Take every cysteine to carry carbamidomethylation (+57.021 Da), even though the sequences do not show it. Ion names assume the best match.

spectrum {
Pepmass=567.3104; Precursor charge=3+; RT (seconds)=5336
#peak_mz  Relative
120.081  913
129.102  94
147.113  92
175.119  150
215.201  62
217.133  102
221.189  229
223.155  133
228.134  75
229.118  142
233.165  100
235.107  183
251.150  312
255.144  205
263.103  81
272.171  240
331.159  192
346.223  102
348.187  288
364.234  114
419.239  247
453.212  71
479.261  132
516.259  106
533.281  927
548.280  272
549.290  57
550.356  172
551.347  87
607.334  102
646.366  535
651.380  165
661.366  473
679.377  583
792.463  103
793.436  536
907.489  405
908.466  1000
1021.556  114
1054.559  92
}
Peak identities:
mz,ion
908.466,y7
533.281,y4
120.081,immonium F
679.377,b6
793.436,y6
646.366,y5
661.366,b6-H2O
907.489,b8
251.150,b2
548.280,b5-H2O
419.239,y3
272.171,y2
255.144,y2-NH3
235.107,DF-CO internal
651.380,a6
175.119,y1
229.118,ID internal
223.155,a2
479.261,b4
364.234,b3
1021.556,y8
516.259,y4-NH3
792.463,b7
346.223,b3-H2O
1054.559,b9
263.103,DF internal
228.134,LN internal
Best match: HLIDSLIDFLNFPR
Match probability: 99%
PTMs: none | Calculated mass: 1698.9093 Da | Error: +0.0 ppm | Explained intensity: 83% | Cleavages seen: 11 of 13 | Taxon: Homo sapiens | Precursor neutral mass: 1698.909 Da | Stretches of unproven order: H1-L2, S5-L6

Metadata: The material is from Homo sapiens. The protein sample was treated with trypsin for digestion. Acquisition instrument: Q Exactive HF.